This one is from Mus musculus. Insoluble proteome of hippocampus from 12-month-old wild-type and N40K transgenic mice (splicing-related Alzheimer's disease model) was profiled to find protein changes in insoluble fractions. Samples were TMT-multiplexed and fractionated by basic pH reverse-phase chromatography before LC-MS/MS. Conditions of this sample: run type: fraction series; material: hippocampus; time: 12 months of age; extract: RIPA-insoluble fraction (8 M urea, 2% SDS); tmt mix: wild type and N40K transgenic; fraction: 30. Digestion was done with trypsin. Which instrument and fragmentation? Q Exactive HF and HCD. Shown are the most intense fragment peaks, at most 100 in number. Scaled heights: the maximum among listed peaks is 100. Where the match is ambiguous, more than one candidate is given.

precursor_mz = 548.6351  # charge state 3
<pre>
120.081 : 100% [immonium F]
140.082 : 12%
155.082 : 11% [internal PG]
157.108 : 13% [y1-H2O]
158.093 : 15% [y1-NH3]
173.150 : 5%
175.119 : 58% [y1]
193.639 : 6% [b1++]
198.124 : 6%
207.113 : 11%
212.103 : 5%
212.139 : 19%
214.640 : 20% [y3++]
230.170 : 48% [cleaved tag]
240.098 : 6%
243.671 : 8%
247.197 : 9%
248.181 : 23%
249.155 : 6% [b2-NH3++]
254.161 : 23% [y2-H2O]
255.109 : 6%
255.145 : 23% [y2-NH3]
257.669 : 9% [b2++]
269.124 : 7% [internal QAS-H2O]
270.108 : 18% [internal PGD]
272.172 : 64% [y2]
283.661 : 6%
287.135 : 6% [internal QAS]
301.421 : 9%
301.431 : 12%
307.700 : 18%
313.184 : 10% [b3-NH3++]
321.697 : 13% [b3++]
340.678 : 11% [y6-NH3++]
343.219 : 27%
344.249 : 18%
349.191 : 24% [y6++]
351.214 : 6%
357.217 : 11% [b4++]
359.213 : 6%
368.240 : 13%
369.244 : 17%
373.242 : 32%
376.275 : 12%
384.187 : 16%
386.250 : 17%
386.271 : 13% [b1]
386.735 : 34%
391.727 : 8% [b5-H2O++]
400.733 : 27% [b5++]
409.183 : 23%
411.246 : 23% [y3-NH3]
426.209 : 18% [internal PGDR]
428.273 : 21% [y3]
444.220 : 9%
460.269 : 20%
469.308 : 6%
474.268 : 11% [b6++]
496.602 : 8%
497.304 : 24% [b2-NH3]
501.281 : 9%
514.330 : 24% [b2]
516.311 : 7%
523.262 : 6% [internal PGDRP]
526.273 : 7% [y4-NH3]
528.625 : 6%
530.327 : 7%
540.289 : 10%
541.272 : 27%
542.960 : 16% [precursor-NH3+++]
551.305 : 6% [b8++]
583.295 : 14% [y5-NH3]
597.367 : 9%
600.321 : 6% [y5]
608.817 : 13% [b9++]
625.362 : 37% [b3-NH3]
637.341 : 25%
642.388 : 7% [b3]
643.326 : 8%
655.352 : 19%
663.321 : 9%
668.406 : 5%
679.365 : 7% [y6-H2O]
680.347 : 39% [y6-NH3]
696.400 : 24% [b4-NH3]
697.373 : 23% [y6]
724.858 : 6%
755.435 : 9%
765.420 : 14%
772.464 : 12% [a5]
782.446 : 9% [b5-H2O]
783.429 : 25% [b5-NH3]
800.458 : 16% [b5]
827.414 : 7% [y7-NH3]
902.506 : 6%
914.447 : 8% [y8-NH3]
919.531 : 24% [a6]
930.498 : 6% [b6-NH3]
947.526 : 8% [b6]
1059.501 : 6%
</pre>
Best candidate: [TMT6plex]-RQQASFPGDRPR
P(correct): 99%
Other candidates: none close
Mods: a TMT 6/10/11-plex tag on the N-terminus
Formula: C67[13C]4H115N24[15N]O20
Calculated monoisotopic mass: 1642.8855 Da
Error: -1.2 ppm
Bonds covered: 11 of 11
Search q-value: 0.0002
Organism: Mus musculus
Residues the ladder does not order: none